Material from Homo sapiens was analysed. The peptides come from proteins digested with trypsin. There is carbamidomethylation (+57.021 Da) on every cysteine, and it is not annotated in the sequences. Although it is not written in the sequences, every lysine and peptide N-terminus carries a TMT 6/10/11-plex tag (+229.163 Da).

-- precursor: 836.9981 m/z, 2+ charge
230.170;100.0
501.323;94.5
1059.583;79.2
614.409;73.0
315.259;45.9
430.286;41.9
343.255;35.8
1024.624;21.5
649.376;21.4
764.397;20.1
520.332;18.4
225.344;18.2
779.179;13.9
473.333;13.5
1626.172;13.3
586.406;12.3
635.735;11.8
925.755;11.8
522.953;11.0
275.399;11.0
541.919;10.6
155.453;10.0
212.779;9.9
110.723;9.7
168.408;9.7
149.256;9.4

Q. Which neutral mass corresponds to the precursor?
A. The expression (m/z − 1.00728) × 2 evaluates to 1671.982 Da.

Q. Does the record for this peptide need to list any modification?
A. No.

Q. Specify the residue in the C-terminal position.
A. Lysine, K.

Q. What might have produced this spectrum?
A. ISALPVVDESGK - 0.99

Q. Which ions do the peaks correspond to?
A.
230.170: cleaved tag
315.259: a1
343.255: b1
430.286: b2
473.333: a3
501.323: b3
520.332: y3
614.409: b4
649.376: y4
764.397: y5
1024.624: b8
1059.583: y8

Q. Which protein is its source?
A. 5'-AMP-activated protein kinase subunit gamma-2 (PRKAG2, Q9UGJ0), residues 457 to 468.

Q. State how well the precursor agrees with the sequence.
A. Referenced to the computed m/z of 836.9979, the error is +0.2 ppm.

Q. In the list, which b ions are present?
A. b1, b2, b3, b4 and b8.